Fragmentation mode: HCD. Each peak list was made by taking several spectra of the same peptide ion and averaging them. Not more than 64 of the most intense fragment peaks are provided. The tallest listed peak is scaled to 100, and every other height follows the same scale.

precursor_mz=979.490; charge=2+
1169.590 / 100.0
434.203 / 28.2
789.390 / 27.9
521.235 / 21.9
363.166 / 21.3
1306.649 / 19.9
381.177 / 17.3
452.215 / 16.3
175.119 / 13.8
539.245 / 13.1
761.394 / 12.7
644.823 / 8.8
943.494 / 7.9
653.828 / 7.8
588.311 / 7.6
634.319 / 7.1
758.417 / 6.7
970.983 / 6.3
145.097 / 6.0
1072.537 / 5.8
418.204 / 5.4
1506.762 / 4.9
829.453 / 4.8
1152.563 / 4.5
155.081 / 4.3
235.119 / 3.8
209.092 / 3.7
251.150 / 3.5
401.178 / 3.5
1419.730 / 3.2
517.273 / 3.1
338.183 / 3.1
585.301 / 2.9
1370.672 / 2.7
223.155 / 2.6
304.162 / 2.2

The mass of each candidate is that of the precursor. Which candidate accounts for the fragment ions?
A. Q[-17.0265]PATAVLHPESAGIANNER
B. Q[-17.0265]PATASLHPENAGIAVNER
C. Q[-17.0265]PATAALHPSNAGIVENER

Answer: B, Q[-17.0265]PATASLHPENAGIAVNER.

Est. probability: 99%
What each peak is: 175.119 y1, 304.162 y2, 418.204 y3, 517.273 y4, 588.311 y5, 758.417 y7, 829.453 y8, 943.494 y9, 1072.537 y10, 1169.590 y11, 585.301 y11++, 1306.649 y12, 653.828 y12++, 1419.730 y13, 1506.762 y14, 209.092 b2, 381.177 b4, 452.215 b5, 539.245 b6, 789.390 b8, 1370.672 b14, 401.178 y3-NH3, 1152.563 y11-NH3, 644.823 y12-H2O++, 363.166 b4-H2O, 434.203 b5-H2O, 521.235 b6-H2O, 634.319 b7-H2O, 761.394 a8, 970.983 precursor-NH3++, 223.155 internal LH-CO, 235.119 internal HP, 251.150 internal LH, 338.183 internal SLH